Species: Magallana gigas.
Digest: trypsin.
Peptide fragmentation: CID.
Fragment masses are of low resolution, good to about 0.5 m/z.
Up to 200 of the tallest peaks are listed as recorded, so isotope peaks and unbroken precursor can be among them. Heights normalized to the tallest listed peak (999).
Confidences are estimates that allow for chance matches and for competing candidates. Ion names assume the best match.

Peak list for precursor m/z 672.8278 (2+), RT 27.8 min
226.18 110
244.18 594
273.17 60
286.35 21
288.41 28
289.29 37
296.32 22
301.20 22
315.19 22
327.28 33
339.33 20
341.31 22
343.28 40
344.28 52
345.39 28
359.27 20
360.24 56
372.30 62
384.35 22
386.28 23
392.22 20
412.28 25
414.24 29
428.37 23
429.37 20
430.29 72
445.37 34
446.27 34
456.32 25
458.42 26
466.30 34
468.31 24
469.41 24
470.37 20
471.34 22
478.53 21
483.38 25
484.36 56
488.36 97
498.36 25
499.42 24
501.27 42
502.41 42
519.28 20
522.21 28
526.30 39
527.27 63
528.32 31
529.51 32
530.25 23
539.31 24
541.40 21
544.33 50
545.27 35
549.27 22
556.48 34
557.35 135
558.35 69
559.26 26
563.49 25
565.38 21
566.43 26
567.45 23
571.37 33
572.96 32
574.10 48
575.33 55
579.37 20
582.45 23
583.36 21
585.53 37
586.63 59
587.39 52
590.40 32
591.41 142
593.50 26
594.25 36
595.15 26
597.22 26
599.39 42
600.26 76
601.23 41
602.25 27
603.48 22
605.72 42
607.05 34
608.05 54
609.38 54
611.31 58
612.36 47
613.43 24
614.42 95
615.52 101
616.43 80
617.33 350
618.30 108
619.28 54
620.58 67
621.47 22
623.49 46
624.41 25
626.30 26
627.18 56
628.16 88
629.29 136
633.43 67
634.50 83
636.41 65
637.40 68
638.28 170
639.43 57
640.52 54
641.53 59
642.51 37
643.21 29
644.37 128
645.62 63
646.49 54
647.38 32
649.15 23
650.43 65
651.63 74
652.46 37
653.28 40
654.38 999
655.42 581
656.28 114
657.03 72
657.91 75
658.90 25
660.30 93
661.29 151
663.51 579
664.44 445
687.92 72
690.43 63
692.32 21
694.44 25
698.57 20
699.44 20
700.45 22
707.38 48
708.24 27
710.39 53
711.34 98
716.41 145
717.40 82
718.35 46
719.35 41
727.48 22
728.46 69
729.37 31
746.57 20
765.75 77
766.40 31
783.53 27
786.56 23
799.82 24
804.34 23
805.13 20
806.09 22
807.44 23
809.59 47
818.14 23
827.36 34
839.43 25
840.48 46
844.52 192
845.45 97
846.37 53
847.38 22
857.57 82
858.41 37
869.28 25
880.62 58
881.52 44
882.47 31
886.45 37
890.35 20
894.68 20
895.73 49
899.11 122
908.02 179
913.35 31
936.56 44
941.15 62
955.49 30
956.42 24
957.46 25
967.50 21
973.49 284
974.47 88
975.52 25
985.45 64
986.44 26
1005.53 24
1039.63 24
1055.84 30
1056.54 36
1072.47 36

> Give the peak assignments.
y2: 289.29
y3: 360.24
y4: 488.36
y5: 617.33
y6: 716.41
y7: 844.52
y8: 973.49
b3: 273.17
b4: 372.30
b5: 501.27
b6: 629.29
b7: 728.46
b8: 857.57
b9: 985.45
b10: 1056.54
b6-H2O: 611.31
b7-H2O: 710.39
b7-NH3: 711.34
b8-H2O: 839.43
b9-H2O: 967.50
parent-H2O²⁺: 663.51
y5+i: 618.30
y6+i: 717.40
b7+i: 729.37
y7+i: 845.45
b8+i: 858.41
y8+i: 974.47
b9+i: 986.44

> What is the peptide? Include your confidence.
TGNVEQVEQANR
Chance of being right: 0.99

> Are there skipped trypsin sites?
No missed cleavages.

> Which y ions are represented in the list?
y2, y3, y4, y5, y6, y7 and y8.

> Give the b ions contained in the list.
b3, b4, b5, b6, b7, b8, b9 and b10.